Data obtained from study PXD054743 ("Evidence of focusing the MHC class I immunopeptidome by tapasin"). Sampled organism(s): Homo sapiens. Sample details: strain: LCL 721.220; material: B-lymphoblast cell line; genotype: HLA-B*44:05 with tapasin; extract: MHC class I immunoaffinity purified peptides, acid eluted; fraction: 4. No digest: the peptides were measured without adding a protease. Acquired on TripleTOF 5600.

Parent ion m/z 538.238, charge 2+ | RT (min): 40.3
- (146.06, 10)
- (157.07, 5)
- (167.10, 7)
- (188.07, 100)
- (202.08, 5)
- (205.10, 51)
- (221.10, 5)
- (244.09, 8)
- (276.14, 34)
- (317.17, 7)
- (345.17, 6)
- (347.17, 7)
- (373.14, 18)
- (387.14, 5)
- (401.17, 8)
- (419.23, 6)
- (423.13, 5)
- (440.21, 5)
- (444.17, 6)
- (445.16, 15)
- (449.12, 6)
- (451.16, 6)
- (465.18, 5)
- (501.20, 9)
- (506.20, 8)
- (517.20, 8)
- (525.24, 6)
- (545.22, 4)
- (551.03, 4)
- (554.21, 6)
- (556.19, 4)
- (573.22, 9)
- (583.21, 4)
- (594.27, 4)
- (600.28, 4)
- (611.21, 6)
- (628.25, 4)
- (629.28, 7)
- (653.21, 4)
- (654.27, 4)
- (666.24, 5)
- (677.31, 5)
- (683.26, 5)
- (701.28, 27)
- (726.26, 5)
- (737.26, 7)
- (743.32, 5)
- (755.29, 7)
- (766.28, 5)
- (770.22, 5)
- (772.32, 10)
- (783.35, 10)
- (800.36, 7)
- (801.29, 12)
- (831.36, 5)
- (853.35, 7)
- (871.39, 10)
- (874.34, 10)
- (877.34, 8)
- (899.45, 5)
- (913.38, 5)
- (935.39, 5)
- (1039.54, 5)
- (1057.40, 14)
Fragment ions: 205.10 (y(1)+), 276.14 (y(2)+), 444.17 (b(4)+), 573.22 (b(5)+), 701.28 (b(6)+), 800.36 (b(7)+), 871.39 (b(8)+), 556.19 (b(5)-NH3+), 683.26 (b(6)-H2O+), 373.14 (int(ENE)), 501.20 (int(NEEQ))
Potential peptides:
* AENEEQVAW | 0.99
Mods: none
Molecular formula: C46H66N12O18
Theoretical neutral mass: 1074.4618 Da
Matched intensity: 29%
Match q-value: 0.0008
From protein: tRNA (cytosine(72)-C(5))-methyltransferase NSUN6 (NSUN6, Q8TEA1)
Species: Homo sapiens
Observed mass: 1074.461 Da
Order not shown by the fragments: A1-E4